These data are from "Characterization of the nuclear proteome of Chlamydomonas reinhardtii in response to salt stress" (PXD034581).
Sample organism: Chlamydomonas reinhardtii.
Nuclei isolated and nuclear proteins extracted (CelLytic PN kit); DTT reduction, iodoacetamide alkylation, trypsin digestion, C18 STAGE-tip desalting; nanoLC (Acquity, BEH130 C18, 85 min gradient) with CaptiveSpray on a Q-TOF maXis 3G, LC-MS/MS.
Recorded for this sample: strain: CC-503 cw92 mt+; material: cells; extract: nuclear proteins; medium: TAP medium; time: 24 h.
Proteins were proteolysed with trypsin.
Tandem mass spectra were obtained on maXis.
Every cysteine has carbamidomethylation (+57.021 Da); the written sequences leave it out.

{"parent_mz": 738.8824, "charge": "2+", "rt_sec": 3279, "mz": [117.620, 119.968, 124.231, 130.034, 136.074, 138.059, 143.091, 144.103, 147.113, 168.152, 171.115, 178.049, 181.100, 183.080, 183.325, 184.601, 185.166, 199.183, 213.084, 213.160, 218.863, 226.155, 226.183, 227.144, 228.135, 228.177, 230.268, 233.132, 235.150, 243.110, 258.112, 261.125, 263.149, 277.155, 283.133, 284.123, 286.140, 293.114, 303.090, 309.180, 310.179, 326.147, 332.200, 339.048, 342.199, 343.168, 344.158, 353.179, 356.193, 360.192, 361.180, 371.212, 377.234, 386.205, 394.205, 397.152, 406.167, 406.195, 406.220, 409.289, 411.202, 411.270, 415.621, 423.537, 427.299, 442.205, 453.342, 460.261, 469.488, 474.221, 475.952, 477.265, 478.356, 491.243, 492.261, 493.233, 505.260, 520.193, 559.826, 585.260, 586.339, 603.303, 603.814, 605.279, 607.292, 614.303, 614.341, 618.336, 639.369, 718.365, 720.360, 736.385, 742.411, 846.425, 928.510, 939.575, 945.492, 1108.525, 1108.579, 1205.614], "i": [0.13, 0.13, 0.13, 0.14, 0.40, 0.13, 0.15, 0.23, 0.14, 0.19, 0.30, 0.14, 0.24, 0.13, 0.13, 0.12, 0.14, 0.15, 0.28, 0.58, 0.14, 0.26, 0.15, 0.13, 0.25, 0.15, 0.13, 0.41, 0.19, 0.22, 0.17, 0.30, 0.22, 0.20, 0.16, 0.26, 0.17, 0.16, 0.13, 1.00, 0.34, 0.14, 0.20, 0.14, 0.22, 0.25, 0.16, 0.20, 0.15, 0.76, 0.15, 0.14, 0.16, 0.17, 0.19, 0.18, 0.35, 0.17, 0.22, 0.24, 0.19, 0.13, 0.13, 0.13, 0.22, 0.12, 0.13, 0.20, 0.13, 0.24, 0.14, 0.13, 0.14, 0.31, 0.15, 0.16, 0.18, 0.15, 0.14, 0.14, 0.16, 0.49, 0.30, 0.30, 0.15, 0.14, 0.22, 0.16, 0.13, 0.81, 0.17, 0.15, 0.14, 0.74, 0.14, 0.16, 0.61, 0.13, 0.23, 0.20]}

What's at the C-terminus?
Arginine (R).

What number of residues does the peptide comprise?
Length: 13 residues.

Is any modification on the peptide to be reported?
No modification to report.

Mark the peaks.
y6 718.365 | y3 360.192 | y7 846.425 | y8 945.492 | y10^2 603.303 | Y immonium 136.074 | y4 491.243 | b2 171.115 | y5 605.279 | y3-NH3 343.168 | y4-NH3 474.221 | y10 1205.614 | int(QLN) 356.193

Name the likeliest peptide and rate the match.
{"LGTPYVQLNMQGR": "firm"}

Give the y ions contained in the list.
y3, y4, y5, y6, y7, y8 and y10.

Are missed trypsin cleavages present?
No.

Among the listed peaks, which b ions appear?
b2.

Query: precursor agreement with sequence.
Against the calculated m/z of 738.8850, the error is -3.5 ppm.